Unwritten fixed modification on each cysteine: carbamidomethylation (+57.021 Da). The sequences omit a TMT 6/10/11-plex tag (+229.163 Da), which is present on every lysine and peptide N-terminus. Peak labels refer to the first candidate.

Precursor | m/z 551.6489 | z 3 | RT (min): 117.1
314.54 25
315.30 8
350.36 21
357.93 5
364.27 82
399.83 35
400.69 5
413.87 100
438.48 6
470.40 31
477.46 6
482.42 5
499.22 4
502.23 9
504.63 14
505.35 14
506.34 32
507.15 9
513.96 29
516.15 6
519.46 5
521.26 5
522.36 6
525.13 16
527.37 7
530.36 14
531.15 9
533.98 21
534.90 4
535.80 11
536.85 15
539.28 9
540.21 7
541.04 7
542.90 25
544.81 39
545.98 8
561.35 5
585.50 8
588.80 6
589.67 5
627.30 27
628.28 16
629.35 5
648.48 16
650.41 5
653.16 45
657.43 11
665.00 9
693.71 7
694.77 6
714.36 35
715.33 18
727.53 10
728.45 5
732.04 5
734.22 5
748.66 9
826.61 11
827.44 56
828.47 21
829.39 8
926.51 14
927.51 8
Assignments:
  413.87 b5++
  364.27 b4++
  827.44 y7
  714.36 y6
  470.40 b6++
  513.96 b7++
  627.30 y5
  314.54 b3++ or y5++
  828.47 y7 isotope
  715.33 y6 isotope
  926.51 y8
  530.36 y4
  927.51 y8 isotope
Best match: HNM(+15.99)VVISPILER (0.99)
Mods: oxidation on M3 | Theoretical neutral mass: 1651.9283 Da | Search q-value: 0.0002 | Protein: Beta-ureidopropionase (Upb1, Q03248) | Location: 158-169 | Protein's organism: Rattus norvegicus | Precursor neutral mass: 1651.925 Da | Residues whose order the peaks leave open: H1-V4, I9-R12

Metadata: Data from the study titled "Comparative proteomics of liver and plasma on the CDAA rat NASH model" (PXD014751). The biological material was derived from Rattus norvegicus. Digestion enzyme: trypsin. Measured on Orbitrap Fusion Lumos (CID). Fragment tolerance: 0.5 m/z.